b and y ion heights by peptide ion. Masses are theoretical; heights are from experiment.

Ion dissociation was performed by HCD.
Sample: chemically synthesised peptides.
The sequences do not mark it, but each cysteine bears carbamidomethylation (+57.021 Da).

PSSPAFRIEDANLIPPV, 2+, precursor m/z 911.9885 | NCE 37
[312.192, 9999](y3) [215.139, 7201](y2) [1100.537, 800](b10) [1398.701, 700](b13) [1285.617, 500](b12) [1511.785, 500](b14) [643.312, 200](b12^2) [185.092, 100](b2) [272.124, 100](b3) [743.383, 100](b7)
[985.510, 100](b9) [1171.574, 100](b11)

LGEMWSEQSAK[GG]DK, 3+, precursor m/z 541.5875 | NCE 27
[662.347, 9999](y5) [575.315, 3701](y4) [790.405, 3601](y6) [300.155, 3401](b3) [755.336, 3200](y12^2) [596.783, 3000](y9^2) [504.278, 2900](y3) [171.113, 2600](b2) [1006.480, 2600](y8) [617.275, 1899](b5)
[262.140, 1600](y2) [431.196, 1600](b4) [503.744, 1400](y8^2) [919.448, 1300](y7) [726.825, 1100](y11^2) [704.307, 1000](b6) [395.706, 900](y6^2) [833.350, 800](b7) [1192.559, 800](y9) [147.113, 600](y1)
[331.677, 600](y5^2) [961.408, 400](b8) [288.161, 200](y4^2) [460.228, 200](y7^2) [1048.440, 100](b9)

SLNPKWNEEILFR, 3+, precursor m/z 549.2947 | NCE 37
[1106.563, 9999](y8) [435.271, 9501](y3) [548.355, 8598](y4) [201.123, 6801](b2) [322.187, 6098](y2) [175.119, 5297](y1) [920.484, 5200](y7) [677.398, 4899](y5) [666.359, 3200](y10^2) [617.833, 2900](y9^2)
[806.441, 2199](y6) [1234.658, 1100](y9) [315.166, 900](b3) [723.380, 400](y11^2) [726.393, 400](b6) [840.436, 400](b7) [969.479, 400](b8) [218.139, 200](y3^2) [274.681, 200](y4^2) [1098.521, 200](b9)